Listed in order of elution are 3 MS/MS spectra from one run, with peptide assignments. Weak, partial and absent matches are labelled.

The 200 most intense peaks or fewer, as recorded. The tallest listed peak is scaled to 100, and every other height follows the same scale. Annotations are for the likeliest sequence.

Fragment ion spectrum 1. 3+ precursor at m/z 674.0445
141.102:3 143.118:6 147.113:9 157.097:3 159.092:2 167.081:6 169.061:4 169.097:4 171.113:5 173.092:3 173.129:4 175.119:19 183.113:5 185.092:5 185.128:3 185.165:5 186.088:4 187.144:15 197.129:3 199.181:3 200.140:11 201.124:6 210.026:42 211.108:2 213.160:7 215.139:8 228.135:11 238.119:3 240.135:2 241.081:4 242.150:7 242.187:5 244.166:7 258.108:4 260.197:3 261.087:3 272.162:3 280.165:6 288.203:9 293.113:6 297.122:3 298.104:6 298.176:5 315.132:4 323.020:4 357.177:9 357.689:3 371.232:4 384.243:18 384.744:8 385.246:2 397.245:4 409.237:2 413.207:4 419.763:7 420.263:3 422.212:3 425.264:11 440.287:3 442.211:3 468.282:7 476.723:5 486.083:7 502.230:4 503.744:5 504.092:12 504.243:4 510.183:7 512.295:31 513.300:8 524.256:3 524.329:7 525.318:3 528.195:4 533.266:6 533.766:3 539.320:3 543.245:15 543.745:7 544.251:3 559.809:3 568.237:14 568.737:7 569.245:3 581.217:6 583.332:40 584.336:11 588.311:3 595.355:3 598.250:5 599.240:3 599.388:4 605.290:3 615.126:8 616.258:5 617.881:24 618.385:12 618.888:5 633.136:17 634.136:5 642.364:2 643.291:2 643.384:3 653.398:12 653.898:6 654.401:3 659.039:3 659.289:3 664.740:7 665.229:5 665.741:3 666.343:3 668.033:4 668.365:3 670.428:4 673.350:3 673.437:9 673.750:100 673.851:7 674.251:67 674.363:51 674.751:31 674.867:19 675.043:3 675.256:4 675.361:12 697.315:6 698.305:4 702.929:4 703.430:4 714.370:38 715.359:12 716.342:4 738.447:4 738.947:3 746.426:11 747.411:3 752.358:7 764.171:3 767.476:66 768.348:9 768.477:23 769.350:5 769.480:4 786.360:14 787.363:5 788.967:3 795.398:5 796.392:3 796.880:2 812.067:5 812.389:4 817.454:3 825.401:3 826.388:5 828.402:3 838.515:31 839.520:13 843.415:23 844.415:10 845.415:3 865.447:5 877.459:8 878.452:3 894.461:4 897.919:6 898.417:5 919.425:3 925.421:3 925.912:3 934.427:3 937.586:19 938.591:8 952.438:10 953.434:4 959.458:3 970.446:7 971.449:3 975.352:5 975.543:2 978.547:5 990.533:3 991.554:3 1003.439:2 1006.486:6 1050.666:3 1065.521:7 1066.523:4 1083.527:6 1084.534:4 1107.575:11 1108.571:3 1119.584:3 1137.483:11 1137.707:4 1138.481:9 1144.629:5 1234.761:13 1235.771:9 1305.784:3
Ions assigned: 767.476 y(7), 838.515 y(8), 617.881 y(12)^2, 768.477 y(7) M+1, 937.586 y(9), 384.243 y(7)^2, 786.360 b(8), 1234.761 y(12), 839.520 y(8) M+1, 653.398 y(13)^2, 618.385 y(12)^2 M+1, 952.438 b(10)-H2O, 768.348 b(8)-H2O, 147.113 y(1), 1235.771 y(12) M+1, 384.744 y(7)^2 M+1, 938.591 y(9) M+1, 1065.521 b(11)-H2O, 242.150 int(AVA), 244.166 y(2), 419.763 y(8)^2, 970.446 b(10), 468.282 int(PSLVA), 653.898 y(13)^2 M+1, 298.104 b(3)-NH3, 1083.527 b(11), 280.165 int(PSL-H2O), 697.315 b(7)-H2O, 618.888 y(12)^2 M+2, 769.350 b(8)-H2O M+1, 298.176 int(PSL), 787.363 b(8) M+1, 616.258 b(6), 598.250 b(6)-H2O, 703.430 y(14)^2 M+1, 670.428 y(6), 315.132 b(3), 769.480 y(7) M+2, 371.232 int(SLVA), 953.434 b(10)-H2O M+1, 698.305 b(7)-NH3, 668.033 prec-H2O^3, 397.245 int(PSLV), 1137.707 y(11), 738.447 y(15)^2, 1084.534 b(11) M+1, 186.088 b(2), 1066.523 b(11)-H2O M+1, 169.061 b(2)-NH3, 599.388 y(5), 702.929 y(14)^2, 528.195 b(5)-NH3, 668.365 prec-H2O^3 M+1, 599.240 b(6)-NH3, 654.401 y(13)^2 M+2, 1050.666 y(10), 420.263 y(8)^2 M+1, 272.162 int(TAV), 971.449 b(10) M+1, 738.947 y(15)^2 M+1, 788.967 y(16)^2, 297.122 b(3)-H2O, 1305.784 y(13), 385.246 y(7)^2 M+2, 240.135 int(APA)
Proposed peptide: QGQ[Deamidated]ETAVAPSLVAPALNKPK
How sure: probable, 95%
Precursor mass error: +5.7 ppm | Residues whose order the peaks leave open: Q1-G2, L16-K18

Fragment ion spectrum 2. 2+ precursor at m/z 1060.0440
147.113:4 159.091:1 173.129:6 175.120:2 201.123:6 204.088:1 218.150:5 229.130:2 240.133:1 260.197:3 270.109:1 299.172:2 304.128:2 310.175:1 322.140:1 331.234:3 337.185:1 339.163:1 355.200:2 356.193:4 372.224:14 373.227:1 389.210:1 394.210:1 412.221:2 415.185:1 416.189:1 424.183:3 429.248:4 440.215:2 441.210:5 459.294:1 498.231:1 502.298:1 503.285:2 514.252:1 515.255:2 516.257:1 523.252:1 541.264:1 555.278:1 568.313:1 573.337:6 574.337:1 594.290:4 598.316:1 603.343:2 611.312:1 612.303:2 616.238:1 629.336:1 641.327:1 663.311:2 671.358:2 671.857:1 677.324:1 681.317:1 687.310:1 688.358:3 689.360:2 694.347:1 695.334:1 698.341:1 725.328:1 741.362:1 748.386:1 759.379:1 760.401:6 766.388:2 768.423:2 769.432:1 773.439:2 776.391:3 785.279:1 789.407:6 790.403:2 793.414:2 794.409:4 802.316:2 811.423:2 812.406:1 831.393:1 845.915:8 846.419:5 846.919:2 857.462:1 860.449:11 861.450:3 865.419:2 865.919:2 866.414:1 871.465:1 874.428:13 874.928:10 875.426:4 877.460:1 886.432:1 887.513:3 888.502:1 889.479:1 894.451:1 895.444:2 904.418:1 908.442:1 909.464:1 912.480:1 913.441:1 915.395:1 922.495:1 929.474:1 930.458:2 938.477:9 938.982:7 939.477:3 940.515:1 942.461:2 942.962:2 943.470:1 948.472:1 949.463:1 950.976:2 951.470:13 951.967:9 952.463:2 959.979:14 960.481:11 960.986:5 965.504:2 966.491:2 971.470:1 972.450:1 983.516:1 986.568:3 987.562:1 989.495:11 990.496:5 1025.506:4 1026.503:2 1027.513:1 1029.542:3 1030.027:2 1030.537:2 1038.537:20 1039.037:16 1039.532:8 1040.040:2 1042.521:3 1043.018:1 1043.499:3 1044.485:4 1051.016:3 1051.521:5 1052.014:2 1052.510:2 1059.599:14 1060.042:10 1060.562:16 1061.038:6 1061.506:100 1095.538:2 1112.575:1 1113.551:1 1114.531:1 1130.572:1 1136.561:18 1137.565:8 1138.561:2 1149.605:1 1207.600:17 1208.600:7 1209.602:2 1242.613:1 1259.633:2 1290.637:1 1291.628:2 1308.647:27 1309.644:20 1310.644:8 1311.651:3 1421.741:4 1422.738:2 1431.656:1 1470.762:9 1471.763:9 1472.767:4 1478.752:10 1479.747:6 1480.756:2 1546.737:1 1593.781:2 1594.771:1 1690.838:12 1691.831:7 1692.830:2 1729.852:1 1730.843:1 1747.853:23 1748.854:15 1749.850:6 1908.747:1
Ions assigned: 1308.647 y(12), 1747.853 y(17), 1309.644 y(12) M+1, 1136.561 y(10), 1207.600 y(11), 1748.854 y(17) M+1, 959.979 y(18)^2, 372.224 b(3), 951.470 y(18)-NH3^2, 874.428 y(17)^2, 1690.838 y(16), 989.495 y(9), 860.449 y(8), 960.481 y(18)^2 M+1, 1060.042 prec^2, 1478.752 y(14), 874.928 y(17)^2 M+1, 951.967 y(18)-NH3^2 M+1, 845.915 y(16)^2, 1310.644 y(12) M+2, 1137.565 y(10) M+1, 1691.831 y(16) M+1, 1208.600 y(11) M+1, 173.129 a(2), 201.123 b(2), 573.337 y(5), 789.407 y(7), 1749.850 y(17) M+2, 1479.747 y(14) M+1, 990.496 y(9) M+1, 1051.521 prec-NH3^2, 846.419 y(16)^2 M+1, 960.986 y(18)^2 M+2, 441.210 int(K[Carbamyl]GPD), 147.113 y(1), 1421.741 y(13), 429.248 b(4), 875.426 y(17)^2 M+2, 794.409 b(8)-NH3, 260.197 y(2), 331.234 y(3), 688.358 y(6), 1051.016 prec-H2O^2, 861.450 y(8) M+1, 1311.651 y(12) M+3, 865.919 y(17)-H2O^2 M+1, 952.463 y(18)-NH3^2 M+2, 846.919 y(16)^2 M+2, 1138.561 y(10) M+2, 689.360 y(6) M+1, 1052.014 prec-NH3^2 M+1, 865.419 y(17)-H2O^2, 1692.830 y(16) M+2, 811.423 b(8), 355.200 b(3)-NH3, 790.403 y(7) M+1, 793.414 b(8)-H2O, 950.976 y(18)-H2O^2, 1480.756 y(14) M+2, 412.221 b(4)-NH3, 229.130 int(K[Carbamyl]G), 965.504 b(10)-H2O, 1209.602 y(11) M+2, 930.458 b(18)^2, 1291.628 y(12)-NH3, 966.491 b(10)-NH3, 1259.633 b(12), 895.444 b(9)-NH3, 1052.510 prec-NH3^2 M+2, 1422.738 y(13) M+1, 1593.781 y(15), 1113.551 b(11)-NH3, 270.109 int(GPD), 1130.572 b(11), 373.227 b(3) M+1, 1242.613 b(12)-NH3, 983.516 b(10), 1290.637 y(12)-H2O, 971.470 y(9)-H2O, 698.341 b(7), 1729.852 y(17)-H2O, 641.327 b(6), 1730.843 y(17)-H2O M+1, 912.480 b(9), 972.450 y(9)-NH3, 459.294 y(4), 866.414 y(17)-H2O^2 M+2, 574.337 y(5) M+1, 681.317 b(7)-NH3, 1546.737 b(15), 1112.575 b(11)-H2O, 555.278 int(PDGLTA)
Proposed peptide: TVK[Carbamyl]GPDGLTAFEATDNQAIK
How sure: possible, 60%
Other possibilities: [Carbamyl]-TVKGPDGLTAFEATDNQAIK (possible, 40%)

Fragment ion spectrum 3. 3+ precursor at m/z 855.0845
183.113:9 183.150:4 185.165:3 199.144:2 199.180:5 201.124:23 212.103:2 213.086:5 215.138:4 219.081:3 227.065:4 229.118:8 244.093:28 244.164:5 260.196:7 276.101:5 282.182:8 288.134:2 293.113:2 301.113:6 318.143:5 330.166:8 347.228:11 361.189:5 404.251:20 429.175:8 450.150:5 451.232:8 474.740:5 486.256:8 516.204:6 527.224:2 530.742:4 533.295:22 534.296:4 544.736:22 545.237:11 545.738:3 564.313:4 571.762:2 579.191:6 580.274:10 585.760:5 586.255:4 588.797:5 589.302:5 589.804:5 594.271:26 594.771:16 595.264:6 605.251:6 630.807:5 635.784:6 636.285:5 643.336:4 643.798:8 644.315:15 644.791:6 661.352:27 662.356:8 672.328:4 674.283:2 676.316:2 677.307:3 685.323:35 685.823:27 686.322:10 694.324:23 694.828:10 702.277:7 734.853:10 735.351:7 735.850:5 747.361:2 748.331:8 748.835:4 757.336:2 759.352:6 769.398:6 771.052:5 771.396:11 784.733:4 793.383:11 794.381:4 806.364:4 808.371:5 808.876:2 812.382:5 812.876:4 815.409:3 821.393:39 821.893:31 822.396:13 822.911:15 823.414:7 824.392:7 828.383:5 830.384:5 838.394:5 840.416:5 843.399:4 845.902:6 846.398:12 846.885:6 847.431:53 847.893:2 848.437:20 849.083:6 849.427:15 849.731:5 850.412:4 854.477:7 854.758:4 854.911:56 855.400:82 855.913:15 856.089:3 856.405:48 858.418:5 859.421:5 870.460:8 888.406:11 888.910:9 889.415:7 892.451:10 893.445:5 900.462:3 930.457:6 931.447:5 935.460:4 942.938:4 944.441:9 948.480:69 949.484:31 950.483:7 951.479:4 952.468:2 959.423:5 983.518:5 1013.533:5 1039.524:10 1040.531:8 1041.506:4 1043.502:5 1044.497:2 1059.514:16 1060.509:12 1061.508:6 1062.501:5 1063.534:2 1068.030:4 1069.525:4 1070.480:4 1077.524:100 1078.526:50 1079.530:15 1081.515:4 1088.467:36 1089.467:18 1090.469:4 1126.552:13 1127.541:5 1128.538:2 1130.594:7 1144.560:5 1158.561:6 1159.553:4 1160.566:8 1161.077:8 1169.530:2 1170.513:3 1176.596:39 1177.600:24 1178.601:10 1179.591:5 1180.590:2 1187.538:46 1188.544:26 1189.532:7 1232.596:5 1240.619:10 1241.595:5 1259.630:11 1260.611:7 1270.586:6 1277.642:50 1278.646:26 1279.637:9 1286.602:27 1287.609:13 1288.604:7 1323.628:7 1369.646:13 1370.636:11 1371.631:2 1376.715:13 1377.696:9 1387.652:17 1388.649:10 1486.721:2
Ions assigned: 1077.524 y(9), 948.480 y(8), 847.431 y(7), 1277.642 y(11), 1078.526 y(9) M+1, 1187.538 b(10), 1176.596 y(10), 1088.467 b(9), 685.323 b(12)-H2O^2, 949.484 y(8) M+1, 244.093 b(2), 1286.602 b(11), 661.352 y(6), 685.823 b(12)-H2O^2 M+1, 1188.544 b(10) M+1, 1278.646 y(11) M+1, 594.271 b(10)^2, 1177.600 y(10) M+1, 201.124 int(VT), 694.324 b(12)^2, 544.736 b(9)^2, 533.295 y(5), 404.251 y(4), 848.437 y(7) M+1, 1089.467 b(9) M+1, 1387.652 b(12), 594.771 b(10)^2 M+1, 1059.514 y(9)-H2O, 644.315 y(6)-NH3, 1079.530 y(9) M+2, 1376.715 y(12), 1287.609 b(11) M+1, 1369.646 b(12)-H2O, 1060.509 y(9)-H2O M+1, 1259.630 y(11)-H2O, 347.228 y(3), 545.237 int(ETWQ), 1178.601 y(10) M+2, 1388.649 b(12) M+1, 694.828 b(12)^2 M+1, 734.853 b(13)-H2O^2, 686.322 b(12)-H2O^2 M+2, 183.113 int(VT-H2O), 229.118 int(EV), 662.356 y(6) M+1, 1160.566 y(20)^2, 429.175 b(4), 486.256 int(KEEV), 330.166 int(TVE), 1161.077 y(20)^2 M+1, 643.798 b(11)^2, 260.196 y(2), 950.483 y(8) M+2, 1288.604 b(11) M+2, 1260.611 y(11)-NH3, 702.277 b(6), 735.351 b(13)-H2O^2 M+1, 301.113 b(3), 849.083 prec-H2O^3, 1061.508 y(9)-H2O M+2, 930.457 y(8)-H2O, 516.204 b(5), 589.804 y(10)^2 M+2, 589.302 y(10)^2 M+1, 931.447 y(8)-NH3, 812.382 b(7)-H2O, 959.423 b(8), 474.740 y(8)^2, 588.797 y(10)^2, 830.384 b(7), 735.850 b(13)-H2O^2 M+2, 858.418 y(15)-H2O^2, 630.807 y(11)-NH3^2, 585.760 b(10)-NH3^2, 808.371 b(14)^2, 530.742 y(9)-NH3^2, 951.479 y(8) M+3, 534.296 y(5) M+1, 1068.030 y(18)^2, 227.065 b(2)-NH3, 1090.469 b(9) M+2, 643.336 y(6)-H2O, 942.938 b(16)-H2O^2, 1170.513 b(10)-NH3, 288.134 int(TW), 1169.530 b(10)-H2O, 1486.721 b(13), 808.876 b(14)^2 M+1, 199.144 int(VV)
Proposed peptide: DQGQSWKEEVVTVETWQEGSLK
How sure: confident, 99%
Precursor mass error: +3.1 ppm | Residues whose order the peaks leave open: D1-Q2, L21-K22

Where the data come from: Sample from Homo sapiens. Conditions of this sample: material: glioblastoma cell line cells. Fragmentation method: HCD.